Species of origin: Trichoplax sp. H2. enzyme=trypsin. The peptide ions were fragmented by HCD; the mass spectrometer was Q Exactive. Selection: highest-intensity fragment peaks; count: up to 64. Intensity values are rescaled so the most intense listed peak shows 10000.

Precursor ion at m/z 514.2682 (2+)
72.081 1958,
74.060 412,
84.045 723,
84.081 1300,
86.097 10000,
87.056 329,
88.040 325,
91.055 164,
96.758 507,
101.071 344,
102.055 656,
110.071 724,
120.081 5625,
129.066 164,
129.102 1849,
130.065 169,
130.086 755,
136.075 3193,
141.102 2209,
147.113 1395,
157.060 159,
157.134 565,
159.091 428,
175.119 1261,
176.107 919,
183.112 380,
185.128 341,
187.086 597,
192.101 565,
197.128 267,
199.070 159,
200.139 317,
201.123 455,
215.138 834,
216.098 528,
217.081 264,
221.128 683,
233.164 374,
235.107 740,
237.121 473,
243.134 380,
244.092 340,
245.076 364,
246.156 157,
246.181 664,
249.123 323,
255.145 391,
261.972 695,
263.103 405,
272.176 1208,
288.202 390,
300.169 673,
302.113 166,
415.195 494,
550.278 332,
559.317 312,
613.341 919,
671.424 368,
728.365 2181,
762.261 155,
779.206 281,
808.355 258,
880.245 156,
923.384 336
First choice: LWDVGGQPR, probability 95%
Modified residues: none
Formula: C46H70N14O13
Share of listed intensity explained: 39%
Residues whose order the peaks leave open: L1-W2, V4-Q7
Peak assignments: 72.081 imm. V | 84.045 imm. Q-NH3 | 86.097 imm. L/I | 88.040 imm. D | 101.071 imm. Q | 159.091 imm. W | 175.119 y1 | 249.123 y5-NH3²⁺ | 255.145 y2-NH3 | 272.176 y2 | 300.169 b2 | 415.195 b3 | 613.341 y6 | 728.365 y7